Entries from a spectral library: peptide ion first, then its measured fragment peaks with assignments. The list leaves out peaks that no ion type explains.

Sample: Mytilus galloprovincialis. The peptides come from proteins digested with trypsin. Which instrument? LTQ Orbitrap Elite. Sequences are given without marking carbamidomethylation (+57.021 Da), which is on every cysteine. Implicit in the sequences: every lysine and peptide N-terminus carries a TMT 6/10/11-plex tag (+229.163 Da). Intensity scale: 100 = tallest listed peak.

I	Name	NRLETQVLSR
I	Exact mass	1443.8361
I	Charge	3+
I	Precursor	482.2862
101.070 | 15 = Imm-Q
102.055 | 15 = Imm-E
112.087 | 11 = Imm-R-NH3
158.092 | 22 = y1-NH3
175.119 | 82 = y1
230.170 | 100 = intact tag
245.124 | 35 = y2-NH3
250.660 | 11 = b2^2
262.151 | 24 = y2
329.183 | 7 = internal-TQV
344.214 | 24 = b1
357.223 | 5 = y3-H2O
358.208 | 16 = y3-NH3
371.725 | 10 = b4^2
375.235 | 46 = y3
422.250 | 8 = b5^2
472.319 | 6 = a2
474.304 | 46 = y4
535.809 | 8 = b7^2
585.336 | 34 = y5-NH3
596.371 | 26 = b3-NH3
602.364 | 34 = y5
685.400 | 6 = y6-H2O
703.410 | 44 = y6
725.414 | 36 = b4-NH3
814.437 | 11 = y7-H2O
826.459 | 9 = b5-NH3
832.449 | 27 = y7
843.487 | 7 = b5
927.524 | 16 = y8-H2O
943.549 | 70 = a6
945.533 | 22 = y8
954.513 | 6 = b6-NH3
971.553 | 97 = b6
1084.605 | 13 = y9-NH3
$$$$
P(correct): 99%

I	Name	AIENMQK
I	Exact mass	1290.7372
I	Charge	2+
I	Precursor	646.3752
230.170 | 100 = intact tag
273.212 | 22 = a1
301.207 | 44 = b1
376.275 | 21 = y1
386.296 | 9 = a2
414.292 | 13 = b2
487.307 | 3 = y2-NH3
504.334 | 13 = y2
515.336 | 7 = a3
543.333 | 22 = b3
629.383 | 5 = a4
635.373 | 8 = y3
657.377 | 20 = b4
749.419 | 8 = y4
788.422 | 7 = b5
878.461 | 10 = y5
916.467 | 3 = b6
991.541 | 4 = y6
1291.737 | 14 = p
$$$$
P(correct): 99%

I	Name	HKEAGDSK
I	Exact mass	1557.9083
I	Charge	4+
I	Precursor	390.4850
102.054 | 9 = Imm-E
110.071 | 7 = Imm-H
145.061 | 1 = internal-GD-CO
173.056 | 3 = internal-GD
230.170 | 100 = intact tag
339.235 | 55 = a1
359.250 | 2 = y1-NH3
367.230 | 57 = b1
376.276 | 60 = y1
462.785 | 4 = b4^2
463.308 | 38 = y2
491.298 | 4 = b5^2
548.810 | 5 = b6^2
560.323 | 3 = y3-H2O
578.334 | 11 = y3
617.346 | 4 = y4-H2O
635.356 | 10 = y4
696.492 | 16 = a2
706.393 | 1 = y5
724.486 | 29 = b2
825.535 | 17 = a3
853.530 | 24 = b3
$$$$
P(correct): 99%